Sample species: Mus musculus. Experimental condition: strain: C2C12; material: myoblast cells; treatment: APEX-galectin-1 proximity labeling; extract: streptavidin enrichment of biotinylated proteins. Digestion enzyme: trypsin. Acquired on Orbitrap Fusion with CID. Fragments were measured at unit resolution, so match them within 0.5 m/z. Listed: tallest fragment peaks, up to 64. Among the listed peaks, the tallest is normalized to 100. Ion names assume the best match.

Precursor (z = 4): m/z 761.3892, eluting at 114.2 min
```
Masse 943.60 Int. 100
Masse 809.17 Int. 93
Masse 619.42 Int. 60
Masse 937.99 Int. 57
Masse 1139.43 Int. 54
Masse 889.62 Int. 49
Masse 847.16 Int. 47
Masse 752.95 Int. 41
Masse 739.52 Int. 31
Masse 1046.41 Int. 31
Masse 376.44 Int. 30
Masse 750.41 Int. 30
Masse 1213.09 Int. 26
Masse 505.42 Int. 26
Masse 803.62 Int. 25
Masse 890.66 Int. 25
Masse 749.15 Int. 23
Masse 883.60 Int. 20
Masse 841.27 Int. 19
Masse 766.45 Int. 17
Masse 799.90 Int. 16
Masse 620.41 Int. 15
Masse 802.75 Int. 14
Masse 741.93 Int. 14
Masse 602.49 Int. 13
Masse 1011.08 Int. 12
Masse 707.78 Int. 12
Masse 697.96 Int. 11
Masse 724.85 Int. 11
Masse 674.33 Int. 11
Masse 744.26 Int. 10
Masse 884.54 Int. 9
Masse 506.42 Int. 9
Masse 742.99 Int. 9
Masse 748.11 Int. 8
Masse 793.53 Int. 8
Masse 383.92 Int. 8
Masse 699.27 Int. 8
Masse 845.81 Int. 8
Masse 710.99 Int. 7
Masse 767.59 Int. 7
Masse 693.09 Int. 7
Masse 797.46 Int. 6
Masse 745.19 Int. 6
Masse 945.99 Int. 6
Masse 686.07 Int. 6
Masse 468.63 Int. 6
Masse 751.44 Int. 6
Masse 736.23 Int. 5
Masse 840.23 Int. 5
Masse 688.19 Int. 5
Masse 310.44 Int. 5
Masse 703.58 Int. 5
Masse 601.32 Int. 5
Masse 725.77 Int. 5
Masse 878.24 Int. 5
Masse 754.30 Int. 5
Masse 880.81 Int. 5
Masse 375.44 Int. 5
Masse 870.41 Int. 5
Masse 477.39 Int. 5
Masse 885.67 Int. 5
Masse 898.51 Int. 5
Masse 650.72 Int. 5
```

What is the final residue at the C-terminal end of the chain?
It is lysine (K).

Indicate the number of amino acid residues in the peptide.
Residues: 21.

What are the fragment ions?
y19+++ = 943.60, b18+++ = 809.17, y3+ = 619.42, b17++ = 1139.43, b19+++ = 847.16, b16++ = 1046.41, y1+ = 376.44, y2+ = 505.42, y4+ = 766.45, y3+ iso1 = 620.41, y14+++ = 741.93, y3-NH3+ = 602.49, b16+++ = 697.96, b11++ or b15+++ = 674.33, y2+ iso1 = 506.42, y4++ = 383.92, y4+ iso1 = 767.59, b14++ = 945.99, y3++ = 310.44, y3-H2O+ = 601.32

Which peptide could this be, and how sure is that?
1. SQYEQLAEQNRK[TMT6plex]DAEAWFNEK[TMT6plex] (99%)